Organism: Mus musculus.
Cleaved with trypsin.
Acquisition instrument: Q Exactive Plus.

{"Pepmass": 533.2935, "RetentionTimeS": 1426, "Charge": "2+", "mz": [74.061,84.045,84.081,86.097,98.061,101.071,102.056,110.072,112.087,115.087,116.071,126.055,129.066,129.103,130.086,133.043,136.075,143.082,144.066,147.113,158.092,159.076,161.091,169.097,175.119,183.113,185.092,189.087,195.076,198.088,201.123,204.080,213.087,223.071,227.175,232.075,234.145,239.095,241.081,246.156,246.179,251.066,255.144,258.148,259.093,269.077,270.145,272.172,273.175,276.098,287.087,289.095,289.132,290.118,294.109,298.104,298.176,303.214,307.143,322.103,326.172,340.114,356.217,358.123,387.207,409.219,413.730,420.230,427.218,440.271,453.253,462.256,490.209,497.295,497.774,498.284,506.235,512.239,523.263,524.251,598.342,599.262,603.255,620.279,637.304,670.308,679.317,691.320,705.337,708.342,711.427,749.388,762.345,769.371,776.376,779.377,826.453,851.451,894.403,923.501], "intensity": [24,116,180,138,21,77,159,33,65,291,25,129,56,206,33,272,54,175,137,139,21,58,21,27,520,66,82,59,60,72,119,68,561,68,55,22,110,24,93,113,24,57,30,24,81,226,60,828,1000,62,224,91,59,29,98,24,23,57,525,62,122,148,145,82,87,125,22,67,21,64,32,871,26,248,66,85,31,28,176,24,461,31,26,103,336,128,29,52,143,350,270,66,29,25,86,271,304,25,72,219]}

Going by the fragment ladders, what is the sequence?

For precursor m/z 533.2935 and charge 2+: neutral mass 1064.572 Da.

y series, read from the C-terminus, beginning at water plus a proton (19.018):
y1 175.119: +156.101 = R
y2 303.214: +128.095 = K
y3 440.271: +137.057 = H
y4 497.295: +57.024 = G
y5 598.342: +101.047 = T
y6 711.427: +113.085 = L/I
y7 826.453: +115.026 = D
y8 923.501: +97.048 = P
MH+ minus the last y ion: 142.08 = a mass that would fit A + A

Together the steps give (142.08 Da)PDLTGHKR, with each open stretch written as its mass. L stands for leucine or isoleucine, which have the same mass.

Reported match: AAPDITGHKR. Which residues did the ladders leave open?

142.08: AA, 142.074 by calculation
Peptide mass: 1064.573 Da (calculated).

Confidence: 99%
Assigned peaks: 74.06 Imm-T, 84.08 Imm-K-17, 86.10 Imm-L/I, 110.07 Imm-H, 112.09 Imm-R-17, 115.09 a(2), 143.08 b(2), 158.09 y(1)-17, 175.12 y(1), 303.21 y(2), 326.17 internal PDI, 356.22 y(6)^2, 409.22 internal ITGH, 413.73 y(7)^2, 427.22 internal PDIT, 440.27 y(3), 453.25 y(8)-18^2, 462.26 y(8)^2, 497.30 y(4), 497.77 y(9)^2, 598.34 y(5), 711.43 y(6), 826.45 y(7), 923.50 y(8)